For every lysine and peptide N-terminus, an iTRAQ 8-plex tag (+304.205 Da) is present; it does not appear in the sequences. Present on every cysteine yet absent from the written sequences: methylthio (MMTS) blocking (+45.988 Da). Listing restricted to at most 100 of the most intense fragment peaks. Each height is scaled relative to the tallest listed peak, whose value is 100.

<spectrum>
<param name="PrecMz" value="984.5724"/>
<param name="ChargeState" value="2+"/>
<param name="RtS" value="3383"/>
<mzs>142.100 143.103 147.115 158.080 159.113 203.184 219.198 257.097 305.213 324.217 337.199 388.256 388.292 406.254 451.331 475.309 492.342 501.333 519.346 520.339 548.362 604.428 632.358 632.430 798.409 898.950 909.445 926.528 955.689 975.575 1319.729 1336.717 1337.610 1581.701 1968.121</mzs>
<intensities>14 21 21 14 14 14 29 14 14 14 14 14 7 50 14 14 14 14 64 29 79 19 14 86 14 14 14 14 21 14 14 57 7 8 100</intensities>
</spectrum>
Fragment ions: tag ion 305.213, b1 406.254, b2-18 501.333, b2 519.346, y2 548.362, a3 604.428, b3 632.430, y4 798.409, y5-17 909.445, precursor-18^2 975.575, b9 1319.729, y9 1336.717, precursor 1968.121
Likeliest peptide: TIIPLISQCTPK
Confidence: very strong, 99%
Mods: only the fixed ones
Chemical formula: C74[13C]14H154N20[15N]2O23S2
Calculated mass: 1967.1409 Da
Precursor error: -5.4 ppm
Bonds covered: 6 of 11
From protein: Malate dehydrogenase, mitochondrial (MDH2, P40926)
Position in protein: 204-215
Organism: Homo sapiens

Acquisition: Sample source (organism): Homo sapiens. Sample conditions: strain: Calu-3; material: cells. The sample was digested using trypsin. Instrument = TripleTOF 5600.